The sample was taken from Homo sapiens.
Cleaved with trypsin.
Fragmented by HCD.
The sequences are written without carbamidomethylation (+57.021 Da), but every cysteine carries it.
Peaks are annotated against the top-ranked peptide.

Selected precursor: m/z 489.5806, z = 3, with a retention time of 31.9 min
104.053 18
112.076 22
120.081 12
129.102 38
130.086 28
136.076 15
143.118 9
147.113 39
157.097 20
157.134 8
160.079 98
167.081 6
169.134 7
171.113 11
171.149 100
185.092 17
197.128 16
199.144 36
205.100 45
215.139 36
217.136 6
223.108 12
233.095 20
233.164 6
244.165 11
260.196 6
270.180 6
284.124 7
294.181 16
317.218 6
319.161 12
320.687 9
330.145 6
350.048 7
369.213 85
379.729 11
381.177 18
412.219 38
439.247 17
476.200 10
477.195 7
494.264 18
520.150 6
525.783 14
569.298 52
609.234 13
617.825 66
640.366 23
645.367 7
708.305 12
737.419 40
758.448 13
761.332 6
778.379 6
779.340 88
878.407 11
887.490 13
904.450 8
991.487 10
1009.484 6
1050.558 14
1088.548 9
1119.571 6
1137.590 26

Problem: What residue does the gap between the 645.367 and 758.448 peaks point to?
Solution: The gap amounts to 113.081; the matching residue is leucine or isoleucine (L/I) at residue mass 113.084.

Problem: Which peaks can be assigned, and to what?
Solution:
147.11	y1
319.16	y3
645.37	y6
758.45	y7
379.73	y7^2+
887.49	y8
1050.56	y9
525.78	y9^2+
1137.59	y10
569.30	y10^2+
617.83	y11^2+
412.22	y11^3+
233.10	b2
330.15	b3
129.10	y1-H2O
130.09	y1-NH3
1119.57	y10-H2O
205.10	a2
477.20	internal PSYE
104.05	M immonium
136.08	Y immonium

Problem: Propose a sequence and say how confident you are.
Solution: MTPSYEIRAVGN(+0.98)K
Chance of being right: 0.99